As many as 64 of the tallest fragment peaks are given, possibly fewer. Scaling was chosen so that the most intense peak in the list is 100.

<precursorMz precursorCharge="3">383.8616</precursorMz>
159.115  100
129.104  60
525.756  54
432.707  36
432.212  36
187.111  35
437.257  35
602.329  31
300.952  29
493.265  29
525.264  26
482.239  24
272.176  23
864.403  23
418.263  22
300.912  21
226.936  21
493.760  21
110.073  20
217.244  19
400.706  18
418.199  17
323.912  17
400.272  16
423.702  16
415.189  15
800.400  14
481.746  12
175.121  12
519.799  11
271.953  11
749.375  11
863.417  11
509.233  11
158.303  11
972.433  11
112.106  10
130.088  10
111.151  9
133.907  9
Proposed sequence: VSVN[+0.9840]M[+15.9949]SDKPR [90%]
Cleavages seen: 8 of 9
Assigned peaks: 175.12 -> y1, 272.18 -> y2, 400.27 -> y3, 602.33 -> y5, 749.38 -> y6, 864.40 -> y7, 432.71 -> y7^2, 482.24 -> y8^2, 525.76 -> y9^2, 187.11 -> b2, 800.40 -> y7-CH4SO, 400.71 -> y7-CH4SO^2, 423.70 -> y7-H2O^2, 159.12 -> a2

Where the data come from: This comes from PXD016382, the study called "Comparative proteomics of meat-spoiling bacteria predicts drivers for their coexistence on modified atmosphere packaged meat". The sample: material: bacterial cells; medium: meat simulation medium; time: exponential growth phase. The proteins were cleaved with trypsin. Instrument: Q Exactive HF-X (fragmentation by HCD).